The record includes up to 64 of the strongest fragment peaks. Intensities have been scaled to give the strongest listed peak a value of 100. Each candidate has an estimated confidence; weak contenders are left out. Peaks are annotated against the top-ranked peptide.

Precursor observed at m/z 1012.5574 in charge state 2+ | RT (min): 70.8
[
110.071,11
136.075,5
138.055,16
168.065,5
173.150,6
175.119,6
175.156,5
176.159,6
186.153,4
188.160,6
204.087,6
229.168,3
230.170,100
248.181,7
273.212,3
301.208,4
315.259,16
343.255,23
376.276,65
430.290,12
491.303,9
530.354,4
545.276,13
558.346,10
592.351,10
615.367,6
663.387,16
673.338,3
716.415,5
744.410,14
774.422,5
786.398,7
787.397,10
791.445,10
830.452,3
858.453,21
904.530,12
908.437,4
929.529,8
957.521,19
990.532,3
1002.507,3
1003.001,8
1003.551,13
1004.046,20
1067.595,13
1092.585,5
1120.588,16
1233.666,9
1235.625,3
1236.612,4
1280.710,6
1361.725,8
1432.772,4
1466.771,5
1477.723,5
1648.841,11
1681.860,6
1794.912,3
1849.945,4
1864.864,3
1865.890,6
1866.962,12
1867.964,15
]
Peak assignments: y1 (376.276), y2 (491.303), y3 (592.351), y4 (663.387), y5 (791.445), y6 (904.530), y7 (1067.595), y9 (1280.710), y11 (1466.771), y13 (1681.860), b1 (343.255), b2 (430.290), b3 (558.346), b4 (615.367), b5 (744.410), b6 (858.453), b7 (957.521), b8 (1120.588), b9 (1233.666), b10 (1361.725), b11 (1432.772), b13 (1648.841), y5-NH3 (774.422), a1 (315.259), a3 (530.354), a5 (716.415), a6 (830.452), a7 (929.529), a8 (1092.585), parent-H2O++ (1003.551), parent-NH3++ (1004.046), imm Y (136.075), cleaved tag (230.170)
Proposed sequence: [+229.1629]-LSQGENVYLQATDK[+229.1629] (99%)
Elemental formula: C83[13C]8H148N20[15N]2O29
Theoretical neutral mass: 2023.0992 Da
Mass error: +0.5 ppm
Matched intensity: 72%
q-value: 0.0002
Residues the ladder does not order: none

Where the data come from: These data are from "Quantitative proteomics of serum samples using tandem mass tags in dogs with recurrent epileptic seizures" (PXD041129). Sample: Canis lupus. Serum proteins reduced, alkylated, acetone precipitated, trypsin digested, TMT six-plex labeled, combined with internal standard pool; nanoLC C18 120 min gradient, Q Exactive Plus DDA Top8. The sample: material: serum. The peptides come from proteins digested with trypsin.